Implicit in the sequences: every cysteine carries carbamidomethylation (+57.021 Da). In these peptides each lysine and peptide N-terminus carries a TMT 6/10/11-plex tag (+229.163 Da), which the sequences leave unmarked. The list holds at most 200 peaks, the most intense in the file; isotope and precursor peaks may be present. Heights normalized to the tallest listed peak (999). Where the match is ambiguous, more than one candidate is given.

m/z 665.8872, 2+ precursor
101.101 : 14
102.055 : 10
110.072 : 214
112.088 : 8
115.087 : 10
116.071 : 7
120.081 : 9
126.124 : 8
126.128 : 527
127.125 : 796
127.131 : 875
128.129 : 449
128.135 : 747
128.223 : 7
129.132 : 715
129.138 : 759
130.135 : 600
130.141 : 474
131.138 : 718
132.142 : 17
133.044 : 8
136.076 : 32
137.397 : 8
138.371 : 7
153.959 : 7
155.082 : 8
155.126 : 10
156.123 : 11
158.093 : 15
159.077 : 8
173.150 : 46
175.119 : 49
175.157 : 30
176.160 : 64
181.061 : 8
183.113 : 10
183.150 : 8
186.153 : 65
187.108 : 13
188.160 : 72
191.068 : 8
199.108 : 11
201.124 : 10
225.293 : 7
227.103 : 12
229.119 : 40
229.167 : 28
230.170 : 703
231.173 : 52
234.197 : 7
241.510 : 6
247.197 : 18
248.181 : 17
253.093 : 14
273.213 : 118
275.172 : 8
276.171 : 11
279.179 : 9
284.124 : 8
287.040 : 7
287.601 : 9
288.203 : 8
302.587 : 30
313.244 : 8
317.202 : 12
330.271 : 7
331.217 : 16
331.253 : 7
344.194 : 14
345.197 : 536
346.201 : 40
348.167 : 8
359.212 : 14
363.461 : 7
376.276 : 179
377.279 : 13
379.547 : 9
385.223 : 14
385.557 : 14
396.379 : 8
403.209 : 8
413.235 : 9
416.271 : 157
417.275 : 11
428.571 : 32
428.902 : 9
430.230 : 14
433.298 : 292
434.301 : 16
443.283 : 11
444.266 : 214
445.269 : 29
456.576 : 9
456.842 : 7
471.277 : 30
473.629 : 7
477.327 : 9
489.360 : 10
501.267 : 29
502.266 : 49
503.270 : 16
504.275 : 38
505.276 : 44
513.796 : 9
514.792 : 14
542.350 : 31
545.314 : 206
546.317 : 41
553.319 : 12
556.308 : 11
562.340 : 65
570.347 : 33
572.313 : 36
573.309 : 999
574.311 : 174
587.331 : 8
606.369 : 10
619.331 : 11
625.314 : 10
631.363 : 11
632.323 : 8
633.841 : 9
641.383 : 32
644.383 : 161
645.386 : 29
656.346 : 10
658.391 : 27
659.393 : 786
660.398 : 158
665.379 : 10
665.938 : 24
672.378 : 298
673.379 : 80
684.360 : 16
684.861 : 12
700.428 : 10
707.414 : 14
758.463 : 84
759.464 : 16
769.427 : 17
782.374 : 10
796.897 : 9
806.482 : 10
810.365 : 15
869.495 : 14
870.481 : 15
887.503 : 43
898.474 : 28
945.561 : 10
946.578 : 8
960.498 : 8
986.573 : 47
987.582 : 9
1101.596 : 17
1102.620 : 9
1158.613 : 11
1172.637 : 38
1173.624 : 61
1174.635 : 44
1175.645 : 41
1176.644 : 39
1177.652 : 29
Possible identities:
1) DVEVPEGK	99%
Mods: only the fixed ones
Chemical formula: C53[13C]8H101N11[15N]2O19
Error: +4.0 ppm
Intensity explained: 85%
Cleavages seen: 7 of 7
Precursor neutral mass: 1329.760 Da
Residues whose order the peaks leave open: none
Assigned peaks: 102.06 -> immonium E; 126.12 -> reporter ion; 126.13 -> reporter ion; 127.13 -> reporter ion; 127.13 -> reporter ion; 128.13 -> reporter ion; 128.14 -> reporter ion; 129.13 -> reporter ion; 129.14 -> reporter ion; 130.14 -> reporter ion; 130.14 -> reporter ion; 131.14 -> reporter ion; 132.14 -> reporter ion 13C; 199.11 -> PE-CO internal; 201.12 -> VE-CO internal; 227.10 -> PE internal; 229.12 -> VE internal; 230.17 -> whole tag; 231.17 -> whole tag 13C; 284.12 -> PEG internal; 317.20 -> a1; 345.20 -> b1; 346.20 -> b1 13C; 376.28 -> y1; 377.28 -> y1 13C; 416.27 -> a2; 417.28 -> a2 13C; 433.30 -> y2; 434.30 -> y2 13C; 444.27 -> b2; 445.27 -> b2 13C; 545.31 -> a3; 546.32 -> a3 13C; 562.34 -> y3; 573.31 -> b3; 574.31 -> b3 13C; 641.38 -> y4-H2O; 644.38 -> a4; 645.39 -> a4 13C; 659.39 -> y4; 660.40 -> y4 13C; 672.38 -> b4; 673.38 -> b4 13C; 758.46 -> y5; 759.46 -> y5 13C; 769.43 -> b5; 869.50 -> y6-H2O; 870.48 -> y6-NH3; 887.50 -> y6; 898.47 -> b6; 986.57 -> y7; 987.58 -> y7 13C

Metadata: The sample was sourced from Mus musculus. Sample conditions: material: skeletal muscle. Digestion: trypsin. MS instrument: Q Exactive HF.